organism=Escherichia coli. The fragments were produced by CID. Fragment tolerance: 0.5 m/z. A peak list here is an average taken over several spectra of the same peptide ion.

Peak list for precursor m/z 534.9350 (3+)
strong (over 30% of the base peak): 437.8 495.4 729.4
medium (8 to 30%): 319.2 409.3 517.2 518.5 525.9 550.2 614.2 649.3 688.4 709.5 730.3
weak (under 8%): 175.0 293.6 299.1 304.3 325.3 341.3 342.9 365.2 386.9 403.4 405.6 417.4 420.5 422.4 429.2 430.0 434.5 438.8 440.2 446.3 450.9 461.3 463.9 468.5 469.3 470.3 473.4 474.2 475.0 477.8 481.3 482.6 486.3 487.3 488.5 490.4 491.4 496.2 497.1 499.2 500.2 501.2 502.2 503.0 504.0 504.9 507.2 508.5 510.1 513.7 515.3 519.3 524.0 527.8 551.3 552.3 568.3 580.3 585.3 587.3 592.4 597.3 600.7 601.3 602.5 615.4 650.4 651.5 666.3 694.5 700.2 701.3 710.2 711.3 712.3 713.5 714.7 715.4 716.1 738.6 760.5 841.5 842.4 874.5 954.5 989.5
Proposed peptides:
- SKNNGIDPQVM[Oxidation]VER (99%)
Mods: oxidation on M11
Order not shown by the fragments: S1-I6, P8-Q9, M11-E13
Fragment annotation:
| m/z | ion |
|---|---|
| 175.0 | y1 |
| 550.2 | y4 |
| 649.3 | y5 |
| 874.5 | y7 |
| 437.8 | y7^2+ |
| 989.5 | y8 |
| 495.4 | y8^2+ |
| 614.2 | b6 |
| 729.4 | b7 |
| 954.5 | b9 |
| 518.5 | b10-H2O^2+ |
| 551.3 | y4 iso1 |
| 730.3 | b7 iso1 |